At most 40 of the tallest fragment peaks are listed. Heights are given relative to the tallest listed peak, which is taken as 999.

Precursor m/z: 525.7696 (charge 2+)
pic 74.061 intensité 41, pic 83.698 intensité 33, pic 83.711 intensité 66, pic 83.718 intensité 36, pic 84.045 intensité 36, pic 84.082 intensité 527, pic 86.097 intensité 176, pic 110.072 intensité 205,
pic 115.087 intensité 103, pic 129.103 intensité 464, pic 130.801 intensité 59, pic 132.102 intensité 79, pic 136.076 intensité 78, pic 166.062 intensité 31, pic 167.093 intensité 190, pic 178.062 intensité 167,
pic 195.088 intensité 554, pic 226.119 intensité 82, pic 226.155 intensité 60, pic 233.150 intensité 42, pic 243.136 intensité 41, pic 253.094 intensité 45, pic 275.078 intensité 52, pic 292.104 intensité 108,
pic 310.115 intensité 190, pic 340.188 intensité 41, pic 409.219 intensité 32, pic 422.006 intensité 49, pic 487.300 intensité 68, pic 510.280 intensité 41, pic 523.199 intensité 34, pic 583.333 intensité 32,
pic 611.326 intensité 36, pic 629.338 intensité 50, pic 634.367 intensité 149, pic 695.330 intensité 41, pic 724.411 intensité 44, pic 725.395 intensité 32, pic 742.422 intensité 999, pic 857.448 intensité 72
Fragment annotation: 132.102 = y1 | 243.136 = y2-NH3 | 340.188 = y3-NH3 | 84.045 = E-H2O immonium | 84.082 = K-NH3 immonium | 86.097 = L/I immonium | 110.072 = H immonium
Leading candidate: KHEANNPQL
Est. probability: 60%

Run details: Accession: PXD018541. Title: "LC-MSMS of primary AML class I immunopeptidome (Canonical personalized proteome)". Origin (species): Homo sapiens. Recorded for this sample: material: leukemic blasts; clinical group: acute myeloid leukemia; extract: MHC class I peptides. The peptides were measured without protease digestion. Instrument: Q Exactive HF.